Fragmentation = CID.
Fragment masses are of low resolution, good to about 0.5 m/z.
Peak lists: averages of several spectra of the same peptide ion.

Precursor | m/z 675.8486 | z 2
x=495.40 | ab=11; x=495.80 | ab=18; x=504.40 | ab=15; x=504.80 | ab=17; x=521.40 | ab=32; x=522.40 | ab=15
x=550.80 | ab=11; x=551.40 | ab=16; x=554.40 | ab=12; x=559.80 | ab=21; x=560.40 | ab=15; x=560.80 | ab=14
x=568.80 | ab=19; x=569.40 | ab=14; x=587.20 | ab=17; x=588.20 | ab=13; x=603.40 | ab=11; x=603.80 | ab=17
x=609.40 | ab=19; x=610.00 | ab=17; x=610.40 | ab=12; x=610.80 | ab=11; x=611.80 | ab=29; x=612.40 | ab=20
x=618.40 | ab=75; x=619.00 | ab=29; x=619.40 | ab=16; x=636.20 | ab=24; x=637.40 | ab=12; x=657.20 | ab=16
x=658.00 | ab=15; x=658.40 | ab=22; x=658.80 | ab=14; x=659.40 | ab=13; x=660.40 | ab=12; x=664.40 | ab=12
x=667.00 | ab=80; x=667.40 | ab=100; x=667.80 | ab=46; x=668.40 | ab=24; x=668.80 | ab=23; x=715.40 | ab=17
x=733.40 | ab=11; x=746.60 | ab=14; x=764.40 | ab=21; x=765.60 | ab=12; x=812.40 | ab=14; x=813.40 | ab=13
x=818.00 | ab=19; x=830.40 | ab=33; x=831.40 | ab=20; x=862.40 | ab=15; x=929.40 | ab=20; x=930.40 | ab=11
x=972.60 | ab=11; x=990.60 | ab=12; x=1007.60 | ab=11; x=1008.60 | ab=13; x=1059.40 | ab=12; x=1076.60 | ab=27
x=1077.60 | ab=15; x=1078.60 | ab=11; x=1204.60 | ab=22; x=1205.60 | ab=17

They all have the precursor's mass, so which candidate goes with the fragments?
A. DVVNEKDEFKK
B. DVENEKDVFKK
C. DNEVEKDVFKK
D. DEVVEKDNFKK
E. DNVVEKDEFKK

Selected: B, DVENEKDVFKK. In terms of matched b and y ions, the counts are 6 for A, 13 for B, 10 for C, 6 for D and 5 for E.

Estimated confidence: 99%
Labelled peaks: 504.40 y8(2+) or y4-NH3, 521.40 y4, 522.40 y4 isotope, 568.80 y9(2+), 587.20 b5, 618.40 y10(2+), 667.00 precursor-H2O(2+), 715.40 b6, 764.40 y6, 765.60 y6 isotope, 812.40 b7-H2O, 830.40 b7, 831.40 b7 isotope, 929.40 b8, 930.40 b8 isotope, 990.60 y8-NH3, 1007.60 y8, 1076.60 b9, 1077.60 b9 isotope, 1204.60 b10, 1205.60 b10 isotope